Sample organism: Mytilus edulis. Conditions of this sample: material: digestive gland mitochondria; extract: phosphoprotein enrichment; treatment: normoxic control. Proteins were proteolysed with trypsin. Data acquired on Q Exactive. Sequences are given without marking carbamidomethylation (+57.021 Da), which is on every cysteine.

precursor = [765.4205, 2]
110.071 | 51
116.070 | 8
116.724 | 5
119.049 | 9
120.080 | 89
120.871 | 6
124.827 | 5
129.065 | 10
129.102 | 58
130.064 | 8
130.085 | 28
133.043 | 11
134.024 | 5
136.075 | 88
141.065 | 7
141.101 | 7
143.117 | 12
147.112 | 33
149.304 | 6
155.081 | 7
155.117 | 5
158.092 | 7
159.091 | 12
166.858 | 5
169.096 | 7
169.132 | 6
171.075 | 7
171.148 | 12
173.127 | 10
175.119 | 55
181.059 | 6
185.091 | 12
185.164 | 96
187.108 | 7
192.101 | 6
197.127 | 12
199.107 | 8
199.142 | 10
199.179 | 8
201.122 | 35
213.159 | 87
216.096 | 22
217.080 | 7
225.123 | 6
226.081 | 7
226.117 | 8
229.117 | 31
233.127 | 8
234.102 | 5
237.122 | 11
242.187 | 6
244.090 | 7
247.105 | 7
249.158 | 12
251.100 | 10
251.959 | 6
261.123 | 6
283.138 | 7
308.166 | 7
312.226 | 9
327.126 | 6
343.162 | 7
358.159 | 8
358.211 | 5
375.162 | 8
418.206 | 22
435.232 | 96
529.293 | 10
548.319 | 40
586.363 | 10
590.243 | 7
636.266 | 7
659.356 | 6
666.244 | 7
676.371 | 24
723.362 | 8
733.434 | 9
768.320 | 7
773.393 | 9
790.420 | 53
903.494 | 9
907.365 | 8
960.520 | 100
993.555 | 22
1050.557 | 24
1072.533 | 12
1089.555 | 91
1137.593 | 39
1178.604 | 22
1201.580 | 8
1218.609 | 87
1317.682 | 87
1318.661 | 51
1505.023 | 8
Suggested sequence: LVVEEGLNQLPYR
Chance of being right: 99%
Runners-up: -
Modifications: none | Calculated mass: 1528.8249 Da | Bonds covered: 10 of 12 | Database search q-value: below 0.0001 | Protein match: Uracil phosphoribosyltransferase homolog (MEDL_53016, A0A8S3U589) | Precursor neutral mass: 1528.826 Da
Explained peaks:
ion	m/z
y1	175.119
y3	435.232
y4	548.319
y5	676.371
y6	790.420
y7	903.494
y8	960.520
y9	1089.555
y10	1218.609
y11	1317.682
y11^2	659.356
b2	213.159
b3	312.226
y1-NH3	158.092
y3-NH3	418.206
y6-NH3	773.393
y9-NH3	1072.533
y10-NH3	1201.580
a2	185.164
int(VV-CO)	171.148
int(VV)	199.142
int(VE-CO)	201.122
int(VE)	229.117
int(PY-CO)	233.127
int(PY)	261.123
int(VEE)	358.159
imm. Y	136.075